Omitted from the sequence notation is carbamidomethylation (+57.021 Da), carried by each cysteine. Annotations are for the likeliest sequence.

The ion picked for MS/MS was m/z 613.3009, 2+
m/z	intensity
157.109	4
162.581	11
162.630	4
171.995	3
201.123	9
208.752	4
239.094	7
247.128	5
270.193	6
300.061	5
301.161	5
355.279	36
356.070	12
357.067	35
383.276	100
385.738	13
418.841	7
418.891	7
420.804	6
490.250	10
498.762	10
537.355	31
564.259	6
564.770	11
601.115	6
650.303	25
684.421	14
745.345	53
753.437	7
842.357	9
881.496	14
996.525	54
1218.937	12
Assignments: 247.128 y2 | 270.193 b2 | 355.279 a3 | 383.276 b3 | 490.250 b8^2 | 498.762 b9-H3PO4^2 | 537.355 b5 | 684.421 b6 | 745.345 y7-H3PO4 | 753.437 b7-H3PO4 | 881.496 b8-H3PO4 | 996.525 b9-H3PO4
Call: RLLPGFS(+79.97)QDI, probability 0.99
Modifications: phosphorylation on S7
Molecular formula: C52H85N14O18P
Calculated monoisotopic mass: 1224.5904 Da
Precursor error: -2.6 ppm
Backbone bonds with an ion: 5 of 9
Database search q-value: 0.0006
Source protein: Nuclear receptor coactivator 5-like isoform X1 (LOC113061478, A0A6P6LPD4)
Residues: 477-486
Precursor neutral mass: 1224.587 Da

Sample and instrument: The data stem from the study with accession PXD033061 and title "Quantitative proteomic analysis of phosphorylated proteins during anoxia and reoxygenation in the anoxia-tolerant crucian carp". In terms of species, the sample is from Carassius carassius. Sample conditions: material: brain; extract: phosphopeptides (TiO2 enrichment). Proteolysis: trypsin. MS/MS acquired on Q Exactive.